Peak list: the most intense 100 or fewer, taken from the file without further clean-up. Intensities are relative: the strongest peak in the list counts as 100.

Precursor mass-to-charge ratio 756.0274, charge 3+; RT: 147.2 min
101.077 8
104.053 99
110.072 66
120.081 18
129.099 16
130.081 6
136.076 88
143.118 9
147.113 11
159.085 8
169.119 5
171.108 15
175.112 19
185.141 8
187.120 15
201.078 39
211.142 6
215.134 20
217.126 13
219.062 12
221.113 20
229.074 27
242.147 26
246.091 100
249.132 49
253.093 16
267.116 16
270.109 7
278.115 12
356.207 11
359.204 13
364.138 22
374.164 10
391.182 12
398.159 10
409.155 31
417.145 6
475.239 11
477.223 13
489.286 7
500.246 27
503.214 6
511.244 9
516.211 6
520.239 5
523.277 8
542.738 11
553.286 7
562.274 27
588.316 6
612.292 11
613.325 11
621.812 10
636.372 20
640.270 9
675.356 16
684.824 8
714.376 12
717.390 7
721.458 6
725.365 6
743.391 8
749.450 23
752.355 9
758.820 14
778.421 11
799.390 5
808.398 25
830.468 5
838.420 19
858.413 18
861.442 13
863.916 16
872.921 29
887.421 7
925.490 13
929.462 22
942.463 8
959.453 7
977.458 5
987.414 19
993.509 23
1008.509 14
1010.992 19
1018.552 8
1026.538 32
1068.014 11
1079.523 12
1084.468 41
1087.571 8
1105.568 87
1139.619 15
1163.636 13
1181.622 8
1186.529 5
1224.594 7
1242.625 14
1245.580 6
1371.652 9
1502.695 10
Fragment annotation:
- y1, 147.113
- y4, 500.246
- y5, 613.325
- y6, 714.376
- y7, 861.442
- y8, 1008.509
- y9, 1105.568
- y9 2+, 553.286
- y10, 1242.625
- y10 2+, 621.812
- y11, 1371.652
- y12, 1502.695
- y13 2+, 808.398
- y14 2+, 872.921
- y15 2+, 929.462
- y16 2+, 1010.992
- y17 2+, 1068.014
- b2, 246.091
- b3, 409.155
- y9-H2O, 1087.571
- y10-H2O, 1224.594
- y13-H2O 2+, 799.390
- y14-H2O 2+, 863.916
- internal-HD, 253.093
- internal-NY, 278.115
- internal-ELME, 503.214
- internal-NYLE, 520.239
- internal-PFFTLH, 743.391
- imm(M), 104.053
- imm(H), 110.072
- imm(F), 120.081
- imm(Y), 136.076
Putative peptide: MNYLELMEHPFFTLHDTK
Probability: 0.99
Alternatives: none
Modified residues: none | Mass error: +0.2 ppm | Intensity explained: 47% | Neutral mass: 2265.060 Da | Residues the ladder does not order: H15-T17

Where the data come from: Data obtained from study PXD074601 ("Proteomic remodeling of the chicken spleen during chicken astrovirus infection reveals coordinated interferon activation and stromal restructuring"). The biological material was derived from Gallus gallus. Sample details: strain: specific-pathogen-free White Leghorn; material: spleen; time: 4 days post-infection. The peptides result from digestion with trypsin. The instrument used was Q Exactive.